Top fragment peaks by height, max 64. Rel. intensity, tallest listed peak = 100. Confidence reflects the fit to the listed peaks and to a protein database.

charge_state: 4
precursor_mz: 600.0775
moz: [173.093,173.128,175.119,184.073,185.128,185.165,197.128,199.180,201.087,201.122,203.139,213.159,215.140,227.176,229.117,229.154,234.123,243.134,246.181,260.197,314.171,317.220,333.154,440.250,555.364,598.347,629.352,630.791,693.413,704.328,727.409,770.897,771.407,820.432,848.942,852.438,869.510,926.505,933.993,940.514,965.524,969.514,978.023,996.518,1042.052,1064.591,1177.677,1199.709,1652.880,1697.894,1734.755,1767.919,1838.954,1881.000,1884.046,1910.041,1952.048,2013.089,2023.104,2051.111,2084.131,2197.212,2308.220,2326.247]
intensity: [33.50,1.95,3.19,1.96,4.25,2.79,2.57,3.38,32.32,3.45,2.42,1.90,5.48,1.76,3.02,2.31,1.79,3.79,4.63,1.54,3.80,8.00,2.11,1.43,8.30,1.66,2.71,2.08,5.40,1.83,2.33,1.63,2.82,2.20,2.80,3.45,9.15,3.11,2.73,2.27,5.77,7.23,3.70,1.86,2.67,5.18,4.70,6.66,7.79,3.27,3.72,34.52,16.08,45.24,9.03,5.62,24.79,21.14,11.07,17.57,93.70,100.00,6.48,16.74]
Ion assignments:
173.093: a2
185.128: int. IA
201.087: b2
201.122: int. ID-CO
215.140: int. EI-CO
229.117: int. ID
229.154: y2-NH3
243.134: int. EI
246.181: y2
314.171: b3
317.220: y3
1884.046: y16
2013.089: y17
2084.131: y18
2197.212: y19
2326.247: y20
Best hit: AEIAELNRMIARLQNEIDAVK - 0.90
PTMs: none | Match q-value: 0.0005 | Protein's organism: Danio rerio | Measured neutral mass: 2396.281 Da | Residues the ladder does not order: L6-D18, V20-K21

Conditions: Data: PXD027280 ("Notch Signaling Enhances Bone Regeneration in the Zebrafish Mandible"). The sample derives from Danio rerio. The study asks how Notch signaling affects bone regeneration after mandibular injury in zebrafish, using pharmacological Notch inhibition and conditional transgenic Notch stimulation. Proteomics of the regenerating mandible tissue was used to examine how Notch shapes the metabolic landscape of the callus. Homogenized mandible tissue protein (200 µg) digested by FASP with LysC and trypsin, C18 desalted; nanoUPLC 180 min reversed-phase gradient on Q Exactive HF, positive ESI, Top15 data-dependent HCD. Digestion of the proteins employed trypsin. The data come from Q Exactive HF. Processing: isotope clusters collapsed and converted to charge 1; other peaks left as measured.